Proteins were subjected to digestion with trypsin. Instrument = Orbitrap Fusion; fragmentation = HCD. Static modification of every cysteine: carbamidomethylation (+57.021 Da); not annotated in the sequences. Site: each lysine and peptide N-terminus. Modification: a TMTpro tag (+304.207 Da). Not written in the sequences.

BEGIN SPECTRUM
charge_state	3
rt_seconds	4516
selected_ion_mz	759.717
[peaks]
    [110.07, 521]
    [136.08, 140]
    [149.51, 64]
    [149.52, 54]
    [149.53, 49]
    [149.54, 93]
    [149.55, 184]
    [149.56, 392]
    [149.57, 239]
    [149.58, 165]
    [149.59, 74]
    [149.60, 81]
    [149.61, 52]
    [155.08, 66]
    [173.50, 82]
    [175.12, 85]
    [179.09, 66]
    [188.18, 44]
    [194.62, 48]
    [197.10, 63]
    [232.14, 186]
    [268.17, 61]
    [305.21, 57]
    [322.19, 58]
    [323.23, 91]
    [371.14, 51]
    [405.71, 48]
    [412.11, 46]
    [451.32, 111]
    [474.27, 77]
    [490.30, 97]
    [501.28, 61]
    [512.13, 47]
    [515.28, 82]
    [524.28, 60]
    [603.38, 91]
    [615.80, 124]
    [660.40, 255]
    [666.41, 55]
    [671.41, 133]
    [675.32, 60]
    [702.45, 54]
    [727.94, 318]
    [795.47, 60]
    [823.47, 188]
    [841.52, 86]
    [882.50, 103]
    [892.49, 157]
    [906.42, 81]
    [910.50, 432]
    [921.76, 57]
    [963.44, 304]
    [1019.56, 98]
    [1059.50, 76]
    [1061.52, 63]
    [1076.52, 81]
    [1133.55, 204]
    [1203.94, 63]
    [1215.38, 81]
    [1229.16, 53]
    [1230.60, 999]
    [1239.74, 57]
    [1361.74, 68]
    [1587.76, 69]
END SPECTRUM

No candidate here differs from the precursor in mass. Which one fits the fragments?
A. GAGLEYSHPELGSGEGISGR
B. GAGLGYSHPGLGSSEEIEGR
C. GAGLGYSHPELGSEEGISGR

Answer: B (GAGLGYSHPGLGSSEEIEGR). Ion types: b and y; matched: 5 for A, 15 for B and 11 for C.

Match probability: 0.99
Interpreted peaks: H immonium = 110.07, Y immonium = 136.08, internal PG = 155.08, y1 = 175.12, y2 = 232.14, internal PGL = 268.17, intact tag = 305.21, y4 = 474.27, b3 = 490.30, b8-H2O++ = 515.28, b8++ = 524.28, b4 = 603.38, y12++ = 615.80, b5 = 660.40, y13-H2O++ = 675.32, a6 = 795.47, b6 = 823.47, a7 = 882.50, b7-H2O = 892.49, y8 = 906.42, b7 = 910.50, y9 = 963.44, y10-NH3 = 1059.50, y10 = 1076.52, y11 = 1133.55, y12 = 1230.60